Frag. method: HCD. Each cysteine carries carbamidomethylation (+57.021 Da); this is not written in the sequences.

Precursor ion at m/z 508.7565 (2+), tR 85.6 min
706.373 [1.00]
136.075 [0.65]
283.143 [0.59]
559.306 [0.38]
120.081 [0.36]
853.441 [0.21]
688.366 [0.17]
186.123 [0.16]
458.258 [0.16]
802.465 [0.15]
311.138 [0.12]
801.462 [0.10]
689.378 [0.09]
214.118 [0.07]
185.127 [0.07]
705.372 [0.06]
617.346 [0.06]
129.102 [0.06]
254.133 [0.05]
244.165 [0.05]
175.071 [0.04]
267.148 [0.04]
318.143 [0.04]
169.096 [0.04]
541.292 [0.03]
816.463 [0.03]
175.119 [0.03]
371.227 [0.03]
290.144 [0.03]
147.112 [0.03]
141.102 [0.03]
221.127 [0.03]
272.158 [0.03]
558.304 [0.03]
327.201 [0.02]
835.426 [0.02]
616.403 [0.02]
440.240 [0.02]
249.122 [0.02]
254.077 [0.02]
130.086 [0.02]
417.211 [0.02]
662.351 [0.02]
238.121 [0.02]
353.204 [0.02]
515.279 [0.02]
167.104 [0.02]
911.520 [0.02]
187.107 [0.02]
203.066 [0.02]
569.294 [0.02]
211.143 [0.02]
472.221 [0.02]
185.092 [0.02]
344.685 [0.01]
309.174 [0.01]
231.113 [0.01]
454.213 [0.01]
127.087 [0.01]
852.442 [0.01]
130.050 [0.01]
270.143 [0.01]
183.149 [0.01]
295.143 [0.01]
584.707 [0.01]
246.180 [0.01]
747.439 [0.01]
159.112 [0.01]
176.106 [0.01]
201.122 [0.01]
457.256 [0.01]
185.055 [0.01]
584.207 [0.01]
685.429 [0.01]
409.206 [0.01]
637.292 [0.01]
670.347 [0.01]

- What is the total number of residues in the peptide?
  Its length is 8 residues.

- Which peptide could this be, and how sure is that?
  1) YFFTPN(deam)VK (99%)

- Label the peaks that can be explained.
  120.081  imm F
129.102  y1-H2O
130.086  y1-NH3
136.075  imm Y
147.112  y1
221.127  FT-CO internal
231.113  FT-H2O internal
246.180  y2
249.122  FT internal
267.148  FF-CO internal
283.143  a2
295.143  FF internal
311.138  b2
344.685  y6-H2O^2
458.258  y4
541.292  y5-H2O
559.306  y5
688.366  y6-H2O
706.373  y6
835.426  y7-H2O
853.441  y7

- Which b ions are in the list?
  b2.

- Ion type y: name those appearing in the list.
  y1, y2, y4, y5, y6 and y7.

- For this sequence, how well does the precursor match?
  Against the calculated m/z of 508.7580, the error is -3.0 ppm.

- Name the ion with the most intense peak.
  Ion: y6. m/z: 706.373. Corresponds to the last 6 residues (FTPNVK), charge 1+.